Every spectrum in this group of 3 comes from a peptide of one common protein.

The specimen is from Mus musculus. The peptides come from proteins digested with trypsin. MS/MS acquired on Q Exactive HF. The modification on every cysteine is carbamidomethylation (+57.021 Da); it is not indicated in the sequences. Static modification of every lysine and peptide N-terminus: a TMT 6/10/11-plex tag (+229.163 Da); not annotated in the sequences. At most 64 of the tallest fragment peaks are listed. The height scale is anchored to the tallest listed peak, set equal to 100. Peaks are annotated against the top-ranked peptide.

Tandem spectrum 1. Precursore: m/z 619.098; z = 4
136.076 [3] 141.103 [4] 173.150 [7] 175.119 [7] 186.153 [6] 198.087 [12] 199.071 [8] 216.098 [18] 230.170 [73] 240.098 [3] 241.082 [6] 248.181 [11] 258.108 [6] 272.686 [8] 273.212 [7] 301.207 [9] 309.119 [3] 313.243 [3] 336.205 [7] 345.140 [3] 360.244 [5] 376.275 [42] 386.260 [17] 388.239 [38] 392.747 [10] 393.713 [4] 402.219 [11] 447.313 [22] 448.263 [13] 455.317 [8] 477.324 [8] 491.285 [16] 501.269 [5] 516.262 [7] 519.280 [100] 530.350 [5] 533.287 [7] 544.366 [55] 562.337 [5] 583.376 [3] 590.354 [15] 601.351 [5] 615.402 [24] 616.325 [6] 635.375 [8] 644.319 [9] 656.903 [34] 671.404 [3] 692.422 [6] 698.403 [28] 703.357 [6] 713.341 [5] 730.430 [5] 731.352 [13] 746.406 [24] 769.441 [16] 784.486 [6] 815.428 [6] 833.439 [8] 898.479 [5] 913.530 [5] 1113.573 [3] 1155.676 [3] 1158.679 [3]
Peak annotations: 519.28 = b3 | 230.17 = cleaved tag | 544.37 = y3 | 376.28 = y1 | 388.24 = b2 | 656.90 = y8^2+ | 698.40 = int(PKQD) | 615.40 = y4 | 746.41 = b5 | 447.31 = y2 | 216.10 = int(QS) | 491.29 = a3 | 769.44 = int(PKQDA) | 198.09 = int(QS-H2O) | 301.21 = b1 | 272.69 = y3^2+ | 455.32 = int(PK) | 833.44 = b6 | 273.21 = a1 | 692.42 = y9^2+ | 258.11 = int(QE) | 815.43 = b6-H2O | 360.24 = a2 | 501.27 = b3-H2O | 730.43 = y5 | 601.35 = int(KQD) | 345.14 = int(SQE) | 583.38 = int(PKQ) | 240.10 = int(QE-H2O)
First choice: ASMVQSQEAPKQDAPAK
Conf.: high, 99%

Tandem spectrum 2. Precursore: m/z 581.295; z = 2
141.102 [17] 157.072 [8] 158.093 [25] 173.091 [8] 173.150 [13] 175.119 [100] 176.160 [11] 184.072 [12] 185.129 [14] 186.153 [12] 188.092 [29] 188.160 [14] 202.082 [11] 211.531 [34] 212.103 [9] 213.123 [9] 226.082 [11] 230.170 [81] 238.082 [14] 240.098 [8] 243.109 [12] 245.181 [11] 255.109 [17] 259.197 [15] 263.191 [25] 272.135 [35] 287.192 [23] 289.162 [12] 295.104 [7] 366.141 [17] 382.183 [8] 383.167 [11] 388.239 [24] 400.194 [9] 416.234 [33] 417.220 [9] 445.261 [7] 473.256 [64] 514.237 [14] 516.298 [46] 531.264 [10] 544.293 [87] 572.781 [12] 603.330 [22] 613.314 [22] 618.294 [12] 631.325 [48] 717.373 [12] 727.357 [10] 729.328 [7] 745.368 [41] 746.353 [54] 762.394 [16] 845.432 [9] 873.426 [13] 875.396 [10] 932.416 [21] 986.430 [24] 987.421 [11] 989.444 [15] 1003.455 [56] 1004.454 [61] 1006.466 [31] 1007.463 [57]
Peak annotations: 175.12 = y1 | 544.29 = b4 | 230.17 = cleaved tag | 473.26 = b3 | 746.35 = y7 | 631.33 = b5 | 516.30 = a4 | 745.37 = b6 | 272.14 = y2-NH3 | 416.23 = b2 | 158.09 = y1-NH3 | 388.24 = a2 | 287.19 = b1 | 613.31 = b5-H2O | 603.33 = a5 | 259.20 = a1 | 514.24 = y4-NH3 | 873.43 = b7 | 289.16 = y2 | 618.29 = y5 | 243.11 = int(NQ) | 572.78 = p-NH3^2+ | 717.37 = a6 | 184.07 = int(SN-H2O) | 202.08 = int(SN) | 875.40 = y8 | 727.36 = b6-H2O | 531.26 = y4 | 400.19 = y3-NH3 | 417.22 = y3 | 845.43 = a7 | 445.26 = a3 | 729.33 = y7-NH3
First choice: GEGASNQNR
Conf.: high, 99%

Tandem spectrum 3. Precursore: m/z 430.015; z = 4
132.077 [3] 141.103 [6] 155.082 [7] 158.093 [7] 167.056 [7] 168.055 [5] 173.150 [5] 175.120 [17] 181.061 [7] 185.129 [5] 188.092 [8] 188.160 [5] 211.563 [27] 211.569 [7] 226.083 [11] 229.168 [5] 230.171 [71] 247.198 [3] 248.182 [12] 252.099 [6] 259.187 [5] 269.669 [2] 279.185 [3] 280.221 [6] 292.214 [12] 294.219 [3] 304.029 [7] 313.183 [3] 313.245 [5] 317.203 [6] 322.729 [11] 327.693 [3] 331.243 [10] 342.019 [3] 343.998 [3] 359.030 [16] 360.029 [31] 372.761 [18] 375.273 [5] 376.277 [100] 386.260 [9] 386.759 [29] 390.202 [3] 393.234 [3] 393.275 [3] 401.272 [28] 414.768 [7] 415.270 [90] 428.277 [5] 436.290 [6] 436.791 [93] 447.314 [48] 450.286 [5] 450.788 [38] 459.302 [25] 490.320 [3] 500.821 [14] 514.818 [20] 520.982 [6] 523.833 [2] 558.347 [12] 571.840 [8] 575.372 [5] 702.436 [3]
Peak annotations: 376.28 = y1 | 415.27 = b4^2+ | 230.17 = cleaved tag | 447.31 = y2 | 450.79 = b5^2+ | 386.76 = b3^2+ | 514.82 = b6^2+ | 558.35 = y3-NH3 | 322.73 = b2^2+ | 571.84 = b7^2+ | 575.37 = y3 | 294.22 = b1^2+
First choice: KGQGAQNQAK
Conf.: high, 99%

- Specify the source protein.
  Ribosome-binding protein 1 (Rrbp1, Q99PL5).